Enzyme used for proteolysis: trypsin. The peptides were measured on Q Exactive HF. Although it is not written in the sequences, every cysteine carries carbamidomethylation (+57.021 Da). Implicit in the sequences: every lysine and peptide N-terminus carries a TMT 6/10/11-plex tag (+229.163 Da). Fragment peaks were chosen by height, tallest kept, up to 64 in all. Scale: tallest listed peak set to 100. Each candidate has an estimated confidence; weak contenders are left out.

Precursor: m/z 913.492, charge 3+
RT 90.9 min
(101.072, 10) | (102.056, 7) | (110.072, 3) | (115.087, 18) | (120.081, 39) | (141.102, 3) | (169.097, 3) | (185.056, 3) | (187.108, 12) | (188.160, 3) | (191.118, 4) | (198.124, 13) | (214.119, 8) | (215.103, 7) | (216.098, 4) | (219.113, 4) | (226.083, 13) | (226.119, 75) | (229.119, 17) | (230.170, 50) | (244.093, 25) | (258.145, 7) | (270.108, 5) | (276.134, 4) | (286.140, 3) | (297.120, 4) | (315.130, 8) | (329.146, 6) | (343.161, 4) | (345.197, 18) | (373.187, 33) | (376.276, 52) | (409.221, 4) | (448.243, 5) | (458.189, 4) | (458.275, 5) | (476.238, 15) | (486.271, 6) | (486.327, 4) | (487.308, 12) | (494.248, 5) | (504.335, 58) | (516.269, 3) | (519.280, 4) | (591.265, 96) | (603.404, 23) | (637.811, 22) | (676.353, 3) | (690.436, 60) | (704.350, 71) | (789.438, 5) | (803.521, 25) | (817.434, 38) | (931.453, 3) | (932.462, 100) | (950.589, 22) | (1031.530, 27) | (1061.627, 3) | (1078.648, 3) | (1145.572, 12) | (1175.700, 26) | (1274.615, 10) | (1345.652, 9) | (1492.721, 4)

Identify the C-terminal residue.
Lysine [K].

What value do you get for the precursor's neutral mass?
Take the m/z, subtract 1.00728, multiply what remains by 3, and you get 2737.454 Da.

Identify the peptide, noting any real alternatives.
- DMDLIDVNEAFAPQFLSVQK (0.99)

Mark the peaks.
376.276 -> y1 +K, 504.335 -> y2 +Q, 603.404 -> y3 +V, 690.436 -> y4 +S, 803.521 -> y5 +L, 950.589 -> y6 +F, 1078.648 -> y7 +Q, 1175.700 -> y8 +P, 345.197 -> b1 +D, 476.238 -> b2 +M, 591.265 -> b3 +D, 704.350 -> b4 +L, 817.434 -> b5 +I, 932.462 -> b6 +D, 1031.530 -> b7 +V, 1145.572 -> b8 +N, 1274.615 -> b9 +E, 1345.652 -> b10 +A, 1492.721 -> b11 +F, 486.327 -> y2-H2O, 487.308 -> y2-NH3, 1061.627 -> y7-NH3, 448.243 -> a2, 676.353 -> a4, 789.438 -> a5, 141.102 -> AP-CO internal, 169.097 -> AP internal, 187.108 -> SV internal, 191.118 -> AF-CO internal, 198.124 -> PQ-CO internal, 214.119 -> VN internal, 215.103 -> DV internal, 216.098 -> NE-CO internal, 219.113 -> AF internal, 226.083 -> NE-H2O internal, 226.119 -> PQ internal, 229.119 -> DL internal, 244.093 -> NE internal, 276.134 -> QF internal, 297.120 -> NEA-H2O internal, 315.130 -> NEA internal, 329.146 -> DVN internal, 343.161 -> VNE internal, 373.187 -> PQF internal, 458.189 -> DVNE internal, 486.271 -> PQFL internal, 101.072 -> Imm-Q, 102.056 -> Imm-E, 120.081 -> Imm-F, 230.170 -> intact tag

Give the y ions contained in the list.
y1, y2, y3, y4, y5, y6, y7 and y8.

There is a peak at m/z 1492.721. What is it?
It is b11 at m/z 1492.721: the first 11 residues (DMDLIDVNEAF), charge 1+.